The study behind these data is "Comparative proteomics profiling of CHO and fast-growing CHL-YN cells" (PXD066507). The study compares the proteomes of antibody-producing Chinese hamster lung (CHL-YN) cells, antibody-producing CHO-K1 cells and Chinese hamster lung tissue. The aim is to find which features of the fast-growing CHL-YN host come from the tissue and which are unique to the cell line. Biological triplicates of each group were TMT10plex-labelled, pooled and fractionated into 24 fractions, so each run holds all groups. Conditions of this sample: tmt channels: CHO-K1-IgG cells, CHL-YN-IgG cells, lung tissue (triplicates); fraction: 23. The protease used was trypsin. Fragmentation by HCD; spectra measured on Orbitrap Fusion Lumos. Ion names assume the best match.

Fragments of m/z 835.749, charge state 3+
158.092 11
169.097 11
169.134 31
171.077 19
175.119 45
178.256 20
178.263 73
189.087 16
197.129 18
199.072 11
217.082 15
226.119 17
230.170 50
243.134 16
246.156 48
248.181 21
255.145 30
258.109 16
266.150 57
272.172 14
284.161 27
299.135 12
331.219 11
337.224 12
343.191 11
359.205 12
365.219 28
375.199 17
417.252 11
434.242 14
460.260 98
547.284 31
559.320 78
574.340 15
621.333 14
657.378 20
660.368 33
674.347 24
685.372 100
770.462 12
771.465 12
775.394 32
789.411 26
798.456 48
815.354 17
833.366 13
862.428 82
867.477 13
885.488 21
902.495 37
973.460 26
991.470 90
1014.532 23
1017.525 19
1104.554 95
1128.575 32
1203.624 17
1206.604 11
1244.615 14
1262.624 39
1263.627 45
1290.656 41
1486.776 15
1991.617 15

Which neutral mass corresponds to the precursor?
M = (m/z − 1.00728) × 3 = 2504.225 Da.

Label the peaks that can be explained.
175.12 [y1 +R], 246.16 [y2 +A], 375.20 [y3 +E], 559.32 [y5 +AI], 674.35 [y6 +D], 775.39 [y7 +T], 862.43 [y8 +S], 991.47 [y9 +E], 1104.55 [y10 +I], 1203.62 [y11 +V], 1290.66 [y12 +S], 1486.78 [y14 +PV], 158.09 [y1-NH3], 973.46 [y9-H2O], 258.11 [b3-H2O], 833.37 [b9-H2O], 266.15 [internal PAP], 284.16 [internal PVS], 365.22 [internal PAPV]

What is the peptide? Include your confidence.
SSTSQTASTPAPVSVIESTDAIEAR (confident)

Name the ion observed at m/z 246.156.
At m/z 246.156 the ion is y2, which denotes the last 2 residues (AR), charge 1+.

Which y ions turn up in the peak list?
y1, y2, y3, y5, y6, y7, y8, y9, y10, y11, y12 and y14.